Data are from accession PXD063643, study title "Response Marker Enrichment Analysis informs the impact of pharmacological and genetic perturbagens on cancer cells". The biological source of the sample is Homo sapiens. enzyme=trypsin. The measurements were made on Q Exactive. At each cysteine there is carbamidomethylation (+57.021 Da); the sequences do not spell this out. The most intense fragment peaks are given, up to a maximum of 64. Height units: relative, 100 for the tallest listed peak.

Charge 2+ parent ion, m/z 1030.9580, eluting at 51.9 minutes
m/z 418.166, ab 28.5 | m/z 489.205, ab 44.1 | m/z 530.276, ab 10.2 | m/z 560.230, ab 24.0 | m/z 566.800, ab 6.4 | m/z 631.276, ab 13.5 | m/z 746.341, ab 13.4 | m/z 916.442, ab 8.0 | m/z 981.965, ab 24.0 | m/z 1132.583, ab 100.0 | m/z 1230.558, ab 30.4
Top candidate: (ac)-M(ox)DLAAAAEPGAGS(ph)QHLEVR
Reliability: high
Calculated monoisotopic mass: 2059.9034 Da
Precursor error: -1.0 ppm
Explained intensity: 90%
Bond coverage: 5 of 18
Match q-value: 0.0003
Taxon: Homo sapiens
Neutral mass: 2059.901 Da
Order not fixed by the main ion series: M1-L3, A7-E8, P9-R19
Peak assignments: 1230.558 [y11], 418.166 [b3], 489.205 [b4], 560.230 [b5], 631.276 [b6], 1132.583 [y11-H3PO4], 566.800 [y11-H3PO4^2], 981.965 [p-H3PO4^2]